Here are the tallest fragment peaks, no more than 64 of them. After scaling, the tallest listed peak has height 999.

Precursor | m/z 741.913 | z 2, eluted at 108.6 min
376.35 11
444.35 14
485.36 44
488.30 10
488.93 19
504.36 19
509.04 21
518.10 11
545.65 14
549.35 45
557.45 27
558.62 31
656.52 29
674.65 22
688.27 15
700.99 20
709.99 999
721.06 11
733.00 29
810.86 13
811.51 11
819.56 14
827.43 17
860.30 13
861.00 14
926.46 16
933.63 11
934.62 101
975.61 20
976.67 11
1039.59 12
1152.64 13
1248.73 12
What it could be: {"(+229.16)-TLLVYDM(+15.99)NLR": "90%"}
Mods: a TMT 6/10/11-plex tag on the N-terminus and oxidation on M7
Chemical formula: C63[13C]4H112N15[15N]O19S
Intensity explained: 15%
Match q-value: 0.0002
Peak annotations:
376.35 11 ?
444.35 14 ?
485.36 44 ?
488.30 10 ?
488.93 19 ?
504.36 19 ?
509.04 21 ?
518.10 11 ?
545.65 14 ?
549.35 45 y4
557.45 27 b3
558.62 31 ?
656.52 29 b4
674.65 22 ?
688.27 15 ?
700.99 20 ?
709.99 999 ?
721.06 11 ?
733.00 29 p-H2O++
810.86 13 ?
811.51 11 ?
819.56 14 b5
827.43 17 ?
860.30 13 ?
861.00 14 ?
926.46 16 ?
933.63 11 ?
934.62 101 b6
975.61 20 ?
976.67 11 ?
1039.59 12 ?
1152.64 13 ?
1248.73 12 ?

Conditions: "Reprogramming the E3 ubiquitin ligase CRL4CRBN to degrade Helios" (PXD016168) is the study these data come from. Sample species: Homo sapiens. Conditions of this sample: run type: fraction series; strain: Jurkat; material: cells; health: T-cell acute lymphoblastic leukemia cell line; time: 4 hours; tmt channels: vehicle (DMSO) x3, ALV1 1 µM, ALV2 1 µM; fraction: 22. The sample was digested using trypsin. Data were collected with CID fragmentation on Orbitrap Fusion Lumos. Fragment masses are of low resolution, good to about 0.5 m/z.